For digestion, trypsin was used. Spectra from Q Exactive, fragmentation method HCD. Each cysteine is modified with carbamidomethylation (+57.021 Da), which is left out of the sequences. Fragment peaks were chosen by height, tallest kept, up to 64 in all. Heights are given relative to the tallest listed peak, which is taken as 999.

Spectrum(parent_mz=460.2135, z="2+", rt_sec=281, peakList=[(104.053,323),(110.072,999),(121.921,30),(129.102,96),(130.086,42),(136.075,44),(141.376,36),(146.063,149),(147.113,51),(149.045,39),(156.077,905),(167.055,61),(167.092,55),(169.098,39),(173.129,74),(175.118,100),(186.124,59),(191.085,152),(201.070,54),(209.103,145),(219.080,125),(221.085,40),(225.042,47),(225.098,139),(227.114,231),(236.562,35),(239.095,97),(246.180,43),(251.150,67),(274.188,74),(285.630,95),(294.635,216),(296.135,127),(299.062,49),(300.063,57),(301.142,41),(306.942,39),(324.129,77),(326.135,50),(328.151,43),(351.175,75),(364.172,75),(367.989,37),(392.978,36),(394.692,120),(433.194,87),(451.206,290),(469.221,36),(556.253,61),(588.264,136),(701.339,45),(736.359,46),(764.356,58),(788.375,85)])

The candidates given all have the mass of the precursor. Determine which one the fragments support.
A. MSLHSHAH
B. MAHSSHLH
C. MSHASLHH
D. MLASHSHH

A
Number of matched b and y ions: 14 for A, 5 for B, 7 for C and 4 for D.

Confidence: 0.99
Assigned peaks: 104.05 (imm. M), 110.07 (imm. H), 156.08 (y1), 191.09 (a2), 201.07 (b2-H2O), 209.10 (y2-H2O), 219.08 (b2), 225.10 (internal HS), 227.11 (y2), 251.15 (internal LH), 285.63 (y5-H2O^2), 294.64 (y5^2), 296.14 (internal SHA), 351.18 (y6^2), 364.17 (y3), 394.69 (y7^2), 433.19 (y4-H2O), 451.21 (y4), 469.22 (b4), 556.25 (b5), 588.26 (y5), 701.34 (y6), 736.36 (a7), 764.36 (b7), 788.38 (y7)